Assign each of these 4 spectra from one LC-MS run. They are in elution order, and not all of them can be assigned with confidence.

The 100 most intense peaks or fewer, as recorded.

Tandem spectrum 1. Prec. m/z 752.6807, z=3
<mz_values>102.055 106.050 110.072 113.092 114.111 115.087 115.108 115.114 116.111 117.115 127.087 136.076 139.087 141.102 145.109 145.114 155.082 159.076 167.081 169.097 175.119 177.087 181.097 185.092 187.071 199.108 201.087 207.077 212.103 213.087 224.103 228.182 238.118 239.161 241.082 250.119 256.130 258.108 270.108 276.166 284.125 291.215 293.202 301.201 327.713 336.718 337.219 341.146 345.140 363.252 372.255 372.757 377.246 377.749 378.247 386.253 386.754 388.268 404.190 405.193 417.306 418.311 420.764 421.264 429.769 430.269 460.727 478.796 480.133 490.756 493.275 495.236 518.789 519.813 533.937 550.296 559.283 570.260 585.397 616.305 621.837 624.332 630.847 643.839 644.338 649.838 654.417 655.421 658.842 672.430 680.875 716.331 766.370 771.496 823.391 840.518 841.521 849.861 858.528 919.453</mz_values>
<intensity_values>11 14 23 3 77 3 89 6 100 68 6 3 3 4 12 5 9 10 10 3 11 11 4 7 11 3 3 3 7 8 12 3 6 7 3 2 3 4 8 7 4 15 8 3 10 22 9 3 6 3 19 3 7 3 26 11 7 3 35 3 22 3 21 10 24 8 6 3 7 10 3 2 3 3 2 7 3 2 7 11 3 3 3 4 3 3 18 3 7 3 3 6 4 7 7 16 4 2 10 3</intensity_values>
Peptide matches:
* (+144.10)-SGDPS(+79.97)AGPDAGLSPGSQ(+0.98)GDSK(+144.10), 65%
Ions assigned:
114.111: reporter
115.108: reporter
115.114: reporter
116.111: reporter
117.115: reporter
145.109: intact tag
291.215: y1+
378.247: y2+
404.190: b3+
405.193: b3+ isotope
460.727: y8++
493.275: y3+
495.236: y9-H2O++
550.296: y4+
570.260: b5-H3PO4+
616.305: y12-NH3++
766.370: y6+
823.391: y7+

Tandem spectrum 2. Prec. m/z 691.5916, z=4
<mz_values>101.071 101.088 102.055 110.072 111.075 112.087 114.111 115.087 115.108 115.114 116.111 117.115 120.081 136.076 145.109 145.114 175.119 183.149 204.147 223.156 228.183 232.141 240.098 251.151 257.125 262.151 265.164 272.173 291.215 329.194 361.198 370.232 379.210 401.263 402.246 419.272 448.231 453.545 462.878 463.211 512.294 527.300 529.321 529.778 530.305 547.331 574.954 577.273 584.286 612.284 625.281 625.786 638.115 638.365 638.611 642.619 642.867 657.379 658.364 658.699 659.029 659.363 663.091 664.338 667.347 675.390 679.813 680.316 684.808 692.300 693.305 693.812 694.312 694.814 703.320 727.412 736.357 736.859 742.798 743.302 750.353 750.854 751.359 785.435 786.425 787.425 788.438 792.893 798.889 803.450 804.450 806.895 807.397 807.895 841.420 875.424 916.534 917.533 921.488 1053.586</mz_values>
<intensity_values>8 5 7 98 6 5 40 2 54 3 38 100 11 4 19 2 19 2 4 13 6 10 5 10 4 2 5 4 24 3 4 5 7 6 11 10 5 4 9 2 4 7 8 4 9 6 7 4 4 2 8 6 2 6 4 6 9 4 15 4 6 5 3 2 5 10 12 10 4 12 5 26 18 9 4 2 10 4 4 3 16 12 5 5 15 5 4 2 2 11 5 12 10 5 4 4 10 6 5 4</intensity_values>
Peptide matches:
* (+144.10)-SFSEN(+0.98)GERS(+79.97)QHLLHLQQQQK(+144.10), 80%
* (+144.10)-SFSENGERS(+79.97)Q(+0.98)HLLHLQQQQK(+144.10), 5%
Ions assigned (top candidate):
101.071: Q immonium
102.055: E immonium
110.072: H immonium
111.075: H immonium isotope
112.087: R-NH3 immonium
114.111: reporter
115.108: reporter
115.114: reporter
116.111: reporter
117.115: reporter
120.081: F immonium
145.109: intact tag
204.147: a1+
223.156: int. HL-CO
232.141: b1+
251.151: int. HL
257.125: int. QQ
291.215: y1+
361.198: b2-H2O+
379.210: b2+
401.263: y2-H2O+
402.246: y2-NH3+
419.272: y2+
448.231: b3-H2O+
527.300: y7++
529.321: y3-H2O+
530.305: y3-NH3+
547.331: y3+
577.273: b4-H2O+
625.281: b10-H3PO4++
625.786: b10-H3PO4++ isotope
657.379: y4-H2O+
658.364: y4-NH3+
659.363: y4-NH3+ isotope
675.390: y4+
693.812: b11-H3PO4++
694.312: b11-H3PO4++ isotope
694.814: b11-H3PO4++ 2nd isotope
742.798: b11++
743.302: b11++ isotope
750.353: b12-H3PO4++
750.854: b12-H3PO4++ isotope
751.359: b12-H3PO4++ 2nd isotope
786.425: y5-NH3+
787.425: y5-NH3+ isotope
803.450: y5+
804.450: y5+ isotope
806.895: b13-H3PO4++
807.397: b13-H3PO4++ isotope
807.895: b13-H3PO4++ 2nd isotope
875.424: b14-H3PO4++
916.534: y6+
917.533: y6+ isotope
1053.586: y7+

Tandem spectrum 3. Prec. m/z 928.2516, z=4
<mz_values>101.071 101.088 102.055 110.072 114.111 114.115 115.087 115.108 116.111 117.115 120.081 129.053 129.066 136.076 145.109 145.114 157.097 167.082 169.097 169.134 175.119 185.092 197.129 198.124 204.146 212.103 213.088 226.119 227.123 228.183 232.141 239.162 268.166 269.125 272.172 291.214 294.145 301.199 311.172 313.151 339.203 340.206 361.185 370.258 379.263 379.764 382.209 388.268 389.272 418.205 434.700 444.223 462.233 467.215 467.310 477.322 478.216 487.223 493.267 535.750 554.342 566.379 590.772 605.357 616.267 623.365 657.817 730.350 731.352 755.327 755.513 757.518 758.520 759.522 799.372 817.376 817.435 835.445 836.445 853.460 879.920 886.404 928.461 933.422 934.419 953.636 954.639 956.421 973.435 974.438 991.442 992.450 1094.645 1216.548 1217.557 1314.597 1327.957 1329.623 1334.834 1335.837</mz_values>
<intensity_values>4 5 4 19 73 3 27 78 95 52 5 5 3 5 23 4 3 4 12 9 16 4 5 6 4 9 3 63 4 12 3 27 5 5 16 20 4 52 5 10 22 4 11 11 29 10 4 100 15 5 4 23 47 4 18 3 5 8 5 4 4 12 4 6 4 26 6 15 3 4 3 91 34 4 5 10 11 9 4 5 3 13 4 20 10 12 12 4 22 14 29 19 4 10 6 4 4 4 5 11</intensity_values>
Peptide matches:
* (+144.10)-SETPGNSSSPQLLPPK(+144.10)SS(+79.97)PDPAVNPVPK(+144.10)PK(+144.10) with an M+1 precursor, 65%
* (+144.10)-SETPGNSSSPQLLPPK(+144.10)S(+79.97)SPDPAVNPVPK(+144.10)PK(+144.10) with an M+1 precursor, 20%
Ions assigned (top candidate):
101.071: Q immonium
102.055: E immonium
114.111: reporter
114.115: reporter
115.108: reporter
116.111: reporter
117.115: reporter
145.109: intact tag
157.097: int. SP-CO
167.082: int. SP-H2O
169.097: int. PA
169.134: int. PV-CO
185.092: int. SP
197.129: int. PV
198.124: int. PQ-CO
204.146: a1+
212.103: int. NP
213.088: int. PD
226.119: int. PQ
227.123: int. PQ isotope
232.141: b1+
268.166: int. PAV
269.125: int. PGN
291.214: y1+
311.172: int. VNP
313.151: int. SPQ
339.203: int. PQL
340.206: int. PQL isotope
361.185: b2+
370.258: y2-H2O+
379.263: y4++
379.764: y4++ isotope
382.209: int. PAVN
388.268: y2+
389.272: y2+ isotope
444.223: b3-H2O+
462.233: b3+
467.310: int. PPK(+144.10)
477.322: y6++
554.342: int. PPK(+144.10)S
566.379: int. PVPK(+144.10)
730.350: b6+
731.352: b6+ isotope
757.518: y4+
758.520: y4+ isotope
759.522: y4+ 2nd isotope
799.372: b7-H2O+
817.376: b7+
886.404: b8-H2O+
953.636: y6+
954.639: y6+ isotope
973.435: b9-H2O+
974.438: b9-H2O+ isotope
991.442: b9+
992.450: b9+ isotope
1216.548: b11+
1217.557: b11+ isotope
1329.623: b12+
1334.834: y10+
1335.837: y10+ isotope

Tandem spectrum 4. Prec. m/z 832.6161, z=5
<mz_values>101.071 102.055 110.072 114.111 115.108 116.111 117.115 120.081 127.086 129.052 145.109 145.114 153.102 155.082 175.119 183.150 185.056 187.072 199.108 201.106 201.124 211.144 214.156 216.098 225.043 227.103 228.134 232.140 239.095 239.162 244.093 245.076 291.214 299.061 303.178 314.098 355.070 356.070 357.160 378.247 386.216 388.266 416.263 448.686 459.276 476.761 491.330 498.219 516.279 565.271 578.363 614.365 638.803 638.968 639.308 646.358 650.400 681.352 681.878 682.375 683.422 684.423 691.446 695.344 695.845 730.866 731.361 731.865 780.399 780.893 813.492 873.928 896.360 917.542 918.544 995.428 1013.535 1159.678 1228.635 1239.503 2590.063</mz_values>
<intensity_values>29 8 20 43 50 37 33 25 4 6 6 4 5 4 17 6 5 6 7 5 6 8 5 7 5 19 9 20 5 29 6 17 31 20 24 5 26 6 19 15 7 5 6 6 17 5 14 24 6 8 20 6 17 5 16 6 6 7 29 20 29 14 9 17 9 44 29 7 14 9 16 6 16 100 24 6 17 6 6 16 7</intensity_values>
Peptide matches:
* (+144.10)-K(+144.10)RS(+79.97)MEEFLAVQGSSQDLPMQANLSQSNEGPLLAGR with an M+2 precursor, 75%
* (+144.10)-K(+144.10)RS(+79.97)MEEFLAVQGSSQDLPMQAN(+0.98)LSQSNEGPLLAGR with an M+1 precursor, 5%
Ions assigned (top candidate):
101.071: Q immonium
102.055: E immonium
114.111: reporter
115.108: reporter
116.111: reporter
117.115: reporter
120.081: F immonium
145.109: intact tag
175.119: y1+
232.140: y2+
303.178: y3+
357.160: int. PMQ
416.263: y4+
516.279: b6-H3PO4++
565.271: b6++
638.803: b7++
639.308: b7++ isotope
646.358: b8-H3PO4++
681.878: b9-H3PO4++
682.375: b9-H3PO4++ isotope
683.422: y7+
684.423: y7+ isotope
695.344: b8++
695.845: b8++ isotope
730.866: b9++
731.361: b9++ isotope
731.865: b9++ 2nd isotope
780.399: b10++
1013.535: y10+
1228.635: y12+

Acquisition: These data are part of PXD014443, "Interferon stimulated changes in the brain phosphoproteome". The analysed material came from Mus musculus. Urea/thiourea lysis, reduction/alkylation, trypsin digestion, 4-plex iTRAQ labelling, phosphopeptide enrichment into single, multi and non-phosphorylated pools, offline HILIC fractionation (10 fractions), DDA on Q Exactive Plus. The sample: material: primary astrocytes; extract: singly phosphorylated peptides; fraction: 2. The proteins underwent trypsin digestion.